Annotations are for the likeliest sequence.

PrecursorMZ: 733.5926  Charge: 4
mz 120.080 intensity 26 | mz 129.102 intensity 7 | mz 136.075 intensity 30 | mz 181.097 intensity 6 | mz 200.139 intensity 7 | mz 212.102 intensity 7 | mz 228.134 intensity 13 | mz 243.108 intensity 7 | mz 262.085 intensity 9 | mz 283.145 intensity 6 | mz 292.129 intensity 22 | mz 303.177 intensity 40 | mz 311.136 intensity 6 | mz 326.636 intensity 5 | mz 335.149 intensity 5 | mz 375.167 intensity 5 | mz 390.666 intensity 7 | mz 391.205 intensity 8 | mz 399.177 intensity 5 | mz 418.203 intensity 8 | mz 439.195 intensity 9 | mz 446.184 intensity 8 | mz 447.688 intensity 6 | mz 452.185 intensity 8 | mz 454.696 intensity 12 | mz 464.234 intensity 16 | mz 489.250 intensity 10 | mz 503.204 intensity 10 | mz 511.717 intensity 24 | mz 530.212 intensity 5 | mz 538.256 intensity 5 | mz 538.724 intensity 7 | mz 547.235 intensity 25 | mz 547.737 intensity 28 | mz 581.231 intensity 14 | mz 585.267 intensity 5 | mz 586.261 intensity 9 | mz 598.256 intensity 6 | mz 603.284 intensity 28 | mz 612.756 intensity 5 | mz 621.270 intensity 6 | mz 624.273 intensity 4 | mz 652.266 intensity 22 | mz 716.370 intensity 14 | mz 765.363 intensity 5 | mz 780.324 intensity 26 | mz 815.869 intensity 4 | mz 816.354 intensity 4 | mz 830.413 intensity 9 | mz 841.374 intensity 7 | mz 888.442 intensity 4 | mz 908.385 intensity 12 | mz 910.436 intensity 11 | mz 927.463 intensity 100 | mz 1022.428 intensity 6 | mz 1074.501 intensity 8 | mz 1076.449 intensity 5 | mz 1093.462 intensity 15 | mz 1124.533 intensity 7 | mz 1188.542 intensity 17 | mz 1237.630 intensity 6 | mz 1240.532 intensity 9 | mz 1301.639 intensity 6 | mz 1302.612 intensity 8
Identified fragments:
- imm F, 120.08
- imm Y, 136.08
- int QV-CO, 200.14
- int PN, 212.10
- int QV, 228.13
- int QN, 243.11
- int NM[Oxidation], 262.09
- int FY-CO, 283.15
- int YQ, 292.13
- y2+, 303.18
- int FY, 311.14
- b6++, 326.64
- int LNM[Oxidation], 375.17
- b7++, 390.67
- y3+, 418.20
- int FYQ, 439.20
- b8-NH3++, 446.18
- b4+, 452.19
- b8++, 454.70
- y8++, 464.23
- b9-NH3++, 503.20
- b9++, 511.72
- b10-NH3++, 538.72
- b10++, 547.24
- b10++ isotope, 547.74
- b5+, 581.23
- y5-H2O+, 585.27
- y5-NH3+, 586.26
- y5+, 603.28
- a6+, 624.27
- b6+, 652.27
- y6+, 716.37
- b7+, 780.32
- b14++, 815.87
- y7+, 830.41
- b8+, 908.39
- y8-NH3+, 910.44
- y8+, 927.46
- b9+, 1022.43
- y9+, 1074.50
- b10-NH3+, 1076.45
- b10+, 1093.46
- y10+, 1188.54
- y11-CH4SO+, 1237.63
- b11+, 1240.53
- y11+, 1301.64
Top candidate: AQHDEAQQNAFYQVLNM[Oxidation]PNLNADQR
Assignment confidence: 0.99
Mods: oxidation on M17
Calculated mass: 2930.3366 Da
Error: +1.6 ppm
Intensity explained: 86%
Bonds covered: 17 of 24
Protein match: Immunoglobulin G-binding protein A (spa, P38507)
Organism: Staphylococcus aureus
Order taken from the database: A1-D4, Y12-V14, N21-A22, Q24-R25

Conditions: The protease here was trypsin. Precursors were fragmented using HCD.